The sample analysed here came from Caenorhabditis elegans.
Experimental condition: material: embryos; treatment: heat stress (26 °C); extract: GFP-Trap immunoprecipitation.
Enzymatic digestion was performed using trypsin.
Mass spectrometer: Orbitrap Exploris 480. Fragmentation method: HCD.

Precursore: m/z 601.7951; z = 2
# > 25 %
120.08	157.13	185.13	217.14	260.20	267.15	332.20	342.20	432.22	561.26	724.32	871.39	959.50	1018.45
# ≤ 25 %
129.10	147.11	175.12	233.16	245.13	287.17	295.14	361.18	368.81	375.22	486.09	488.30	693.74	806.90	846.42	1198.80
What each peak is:
* 175.12 = y1
* 361.18 = y2
* 432.22 = y3
* 561.26 = y4
* 724.32 = y5
* 871.39 = y6
* 1018.45 = y7
* 185.13 = b2
* 332.20 = b3
* 157.13 = a2
* 267.15 = int. FF-CO
* 295.14 = int. FF
* 120.08 = immonium F
Leading candidate: ALFFYEAE[Carbamidomethyl]R
Reliability: good
Other candidates: none
Mods: carbamidomethylation on E8 | Formula: C57H79N13O16 | Calculated mass: 1201.5768 Da | Error: -0.9 ppm | Matched intensity: 66% | Bonds covered: 7 of 8 | Precursor neutral mass: 1201.576 Da